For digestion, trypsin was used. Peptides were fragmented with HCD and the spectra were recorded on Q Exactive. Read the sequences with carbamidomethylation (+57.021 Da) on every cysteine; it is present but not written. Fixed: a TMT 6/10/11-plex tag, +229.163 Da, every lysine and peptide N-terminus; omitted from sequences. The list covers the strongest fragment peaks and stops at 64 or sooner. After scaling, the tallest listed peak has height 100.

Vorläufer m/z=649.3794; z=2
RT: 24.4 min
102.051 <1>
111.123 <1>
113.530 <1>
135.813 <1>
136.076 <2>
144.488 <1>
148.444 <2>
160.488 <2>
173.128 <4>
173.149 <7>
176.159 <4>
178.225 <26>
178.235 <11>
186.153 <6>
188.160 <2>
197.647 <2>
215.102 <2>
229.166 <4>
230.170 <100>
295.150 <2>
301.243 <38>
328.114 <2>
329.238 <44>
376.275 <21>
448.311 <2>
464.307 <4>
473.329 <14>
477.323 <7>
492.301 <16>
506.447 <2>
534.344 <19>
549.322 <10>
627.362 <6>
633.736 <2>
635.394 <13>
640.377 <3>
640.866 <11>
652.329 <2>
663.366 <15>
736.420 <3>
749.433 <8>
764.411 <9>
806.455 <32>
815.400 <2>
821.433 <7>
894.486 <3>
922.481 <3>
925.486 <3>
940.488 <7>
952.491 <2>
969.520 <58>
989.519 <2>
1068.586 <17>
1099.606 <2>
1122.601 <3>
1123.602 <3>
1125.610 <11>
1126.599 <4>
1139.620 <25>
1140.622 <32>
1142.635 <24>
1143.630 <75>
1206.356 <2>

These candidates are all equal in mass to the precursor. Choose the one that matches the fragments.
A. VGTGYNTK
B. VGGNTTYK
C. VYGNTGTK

Answer: C
b and y ions with a match: 6 for A, 5 for B and 14 for C.

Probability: 99%
Fragment matches:
136.076,imm(Y)
230.170,tag ion
301.243,a1
329.238,b1
376.275,y1
464.307,a2
477.323,y2
492.301,b2
534.344,y3
549.322,b3
635.394,y4
640.377,precursor-18^2+
640.866,precursor-17^2+
663.366,b4
736.420,a5
749.433,y5
764.411,b5
806.455,y6
821.433,b6
894.486,a7
922.481,b7
952.491,y7-17
969.520,y7